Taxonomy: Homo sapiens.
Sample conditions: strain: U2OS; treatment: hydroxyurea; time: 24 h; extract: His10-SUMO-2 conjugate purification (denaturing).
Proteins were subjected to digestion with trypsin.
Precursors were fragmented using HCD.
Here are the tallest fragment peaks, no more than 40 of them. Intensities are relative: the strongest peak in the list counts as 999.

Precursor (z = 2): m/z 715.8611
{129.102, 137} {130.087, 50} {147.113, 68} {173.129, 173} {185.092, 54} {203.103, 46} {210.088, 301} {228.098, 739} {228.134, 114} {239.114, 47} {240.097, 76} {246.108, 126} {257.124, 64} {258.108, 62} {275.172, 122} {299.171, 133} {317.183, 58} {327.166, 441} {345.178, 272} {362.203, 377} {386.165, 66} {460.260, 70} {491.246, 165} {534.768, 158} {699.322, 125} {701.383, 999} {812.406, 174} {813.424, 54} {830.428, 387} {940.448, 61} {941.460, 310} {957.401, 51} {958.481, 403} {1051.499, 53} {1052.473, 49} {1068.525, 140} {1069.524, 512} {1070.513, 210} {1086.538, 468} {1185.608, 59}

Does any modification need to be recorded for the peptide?
Yes. Modification(s): carbamylation on the N-terminus.

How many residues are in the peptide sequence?
The peptide is 13 residues long.

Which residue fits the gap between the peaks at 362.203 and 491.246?
gap=129.043; residue=glutamate (E); residue mass=129.043

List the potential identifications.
{"[Carbamyl]-TTVQQEPLESGAK": 0.99}

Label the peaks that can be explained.
- y1-H2O, 129.102
- y1-NH3, 130.087
- y1, 147.113
- b2-H2O, 228.098
- internal VQ, 228.134
- internal QE-H2O, 240.097
- b2, 246.108
- internal QQ, 257.124
- internal QE, 258.108
- y3, 275.172
- a3, 317.183
- b3-H2O, 327.166
- b3, 345.178
- y4, 362.203
- internal QQE, 386.165
- y5, 491.246
- y10-H2O++, 534.768
- y7, 701.383
- y8-H2O, 812.406
- y8, 830.428
- y9-NH3, 941.460
- y9, 958.481
- b9-H2O, 1051.499
- y10-H2O, 1068.525
- b9, 1069.524
- y10, 1086.538
- y11, 1185.608

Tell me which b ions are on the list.
b2, b3 and b9.

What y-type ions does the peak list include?
y1, y3, y4, y5, y7, y8, y9, y10 and y11.

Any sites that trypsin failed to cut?
No missed sites.